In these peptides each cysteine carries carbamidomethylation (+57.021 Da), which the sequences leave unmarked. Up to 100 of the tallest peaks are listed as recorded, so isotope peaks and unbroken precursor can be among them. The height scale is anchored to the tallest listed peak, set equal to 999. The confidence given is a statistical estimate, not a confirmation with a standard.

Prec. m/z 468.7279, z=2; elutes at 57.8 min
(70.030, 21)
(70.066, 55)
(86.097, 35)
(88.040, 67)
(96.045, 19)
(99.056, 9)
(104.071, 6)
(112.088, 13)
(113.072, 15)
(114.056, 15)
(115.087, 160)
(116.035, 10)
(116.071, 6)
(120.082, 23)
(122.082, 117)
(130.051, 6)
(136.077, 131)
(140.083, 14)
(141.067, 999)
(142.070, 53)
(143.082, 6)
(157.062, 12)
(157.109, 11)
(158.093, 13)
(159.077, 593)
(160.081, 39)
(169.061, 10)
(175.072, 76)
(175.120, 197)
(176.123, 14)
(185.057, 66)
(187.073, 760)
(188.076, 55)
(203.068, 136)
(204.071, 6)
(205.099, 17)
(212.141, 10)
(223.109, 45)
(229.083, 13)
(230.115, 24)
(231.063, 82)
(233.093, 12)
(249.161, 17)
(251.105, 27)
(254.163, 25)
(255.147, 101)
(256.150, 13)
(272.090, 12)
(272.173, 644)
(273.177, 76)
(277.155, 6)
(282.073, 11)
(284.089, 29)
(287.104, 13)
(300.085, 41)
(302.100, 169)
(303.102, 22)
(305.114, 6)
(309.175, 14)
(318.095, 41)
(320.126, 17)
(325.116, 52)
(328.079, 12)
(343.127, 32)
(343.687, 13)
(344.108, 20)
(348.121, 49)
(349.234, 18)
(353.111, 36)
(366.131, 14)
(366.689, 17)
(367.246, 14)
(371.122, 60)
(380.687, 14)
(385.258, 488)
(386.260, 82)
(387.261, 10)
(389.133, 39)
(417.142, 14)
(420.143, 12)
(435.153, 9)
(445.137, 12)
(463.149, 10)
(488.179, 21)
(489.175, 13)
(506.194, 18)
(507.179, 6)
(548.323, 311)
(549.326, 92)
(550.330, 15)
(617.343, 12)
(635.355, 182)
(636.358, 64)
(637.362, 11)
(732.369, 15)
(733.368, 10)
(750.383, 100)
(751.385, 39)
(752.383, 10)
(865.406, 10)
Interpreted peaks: y1 = 175.120, y2 = 272.173, y3 = 385.258, y4 = 548.323, y5 = 635.355, y6 = 750.383, y7 = 865.406, b2 = 187.073, b3 = 302.100, b4 = 389.133, y1-H2O = 157.109, y1-NH3 = 158.093, y2-H2O = 254.163, y2-NH3 = 255.147, y3-H2O = 367.246, y5-H2O = 617.343, y5-H2O^2+ = 309.175, y6-H2O = 732.369, y6-H2O^2+ = 366.689, b2-H2O = 169.061, b3-H2O = 284.089, b4-H2O = 371.122, a2 = 159.077, int. DS-CO = 175.072, int. DS-H2O = 185.057, int. DS = 203.068, int. SY-CO = 223.109, int. DD = 231.063, int. SY-H2O = 233.093, int. YL-CO = 249.161, int. SY = 251.105, int. YL = 277.155, int. DDS-H2O = 300.085, int. DDS = 318.095, int. DSY-H2O = 348.121, int. DSY = 366.131, Imm-P = 70.066, Imm-L/I = 86.097, Imm-D = 88.040, Imm-R-NH3 = 112.088, Imm-Y = 136.077, a2 M+1 = 160.081, y1 M+1 = 176.123, b2 M+1 = 188.076, int. DS M+1 = 204.071, y2-NH3 M+1 = 256.150, y2 M+1 = 273.177, b3 M+1 = 303.102, y3 M+1 = 386.260, y3 M+2 = 387.261, y4 M+1 = 549.326, y4 M+2 = 550.330, y5 M+1 = 636.358, y5 M+2 = 637.362, y6-H2O M+1 = 733.368, y6 M+1 = 751.385, y6 M+2 = 752.383
Interpretation: ADDSYLPR [99%]
Formula: C40H61N11O15 | Precursor mass error: +6.8 ppm | Explained intensity: 73% | Bonds covered: 7 of 7 | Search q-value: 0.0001 | Order not shown by the fragments: none

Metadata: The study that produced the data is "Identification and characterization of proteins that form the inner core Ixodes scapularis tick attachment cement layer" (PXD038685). The study covers Ixodes scapularis and Oryctolagus cuniculus. Sample conditions: extract: urea protein extract, trypsin digest. Protease for the digest: trypsin. Recorded on Q Exactive HF.